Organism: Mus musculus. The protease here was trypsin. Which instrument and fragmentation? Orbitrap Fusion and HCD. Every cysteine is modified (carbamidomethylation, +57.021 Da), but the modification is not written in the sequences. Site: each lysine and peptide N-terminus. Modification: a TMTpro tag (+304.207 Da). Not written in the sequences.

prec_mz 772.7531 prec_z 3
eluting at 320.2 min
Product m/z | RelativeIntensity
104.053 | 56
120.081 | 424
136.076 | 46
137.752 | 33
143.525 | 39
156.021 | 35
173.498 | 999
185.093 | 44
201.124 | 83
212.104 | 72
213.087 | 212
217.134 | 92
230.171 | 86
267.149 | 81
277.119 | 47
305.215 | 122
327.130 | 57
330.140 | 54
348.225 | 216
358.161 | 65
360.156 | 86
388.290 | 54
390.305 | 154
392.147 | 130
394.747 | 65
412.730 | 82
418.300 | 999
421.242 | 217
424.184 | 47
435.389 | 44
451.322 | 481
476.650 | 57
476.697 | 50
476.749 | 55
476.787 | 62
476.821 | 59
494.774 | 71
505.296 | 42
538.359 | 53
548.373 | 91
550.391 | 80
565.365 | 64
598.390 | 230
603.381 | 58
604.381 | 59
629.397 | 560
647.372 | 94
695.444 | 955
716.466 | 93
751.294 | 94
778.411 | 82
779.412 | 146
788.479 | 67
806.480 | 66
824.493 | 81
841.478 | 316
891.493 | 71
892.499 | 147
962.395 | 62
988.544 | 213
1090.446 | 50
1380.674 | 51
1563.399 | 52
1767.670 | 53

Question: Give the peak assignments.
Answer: 451.322 y1 +K, 598.390 y2 +F, 695.444 y3 +P, 348.225 y3²⁺, 824.493 y4 +E, 418.300 b1 +I, 629.397 b3 +PN, 841.478 b5 +PD, 988.544 b6 +F, 806.480 y4-H2O, 390.305 a1, 185.093 int. PD-CO, 212.104 int. PN, 213.087 int. PD, 277.119 int. FE, 327.130 int. NPD, 358.161 int. EDL, 360.156 int. PDF, 392.147 int. FED, 424.184 int. PNPD, 751.294 int. PDFFED, 120.081 imm. F, 305.215 tag ion

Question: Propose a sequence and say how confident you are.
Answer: IPNPDFFEDLEPFK - confident, 99%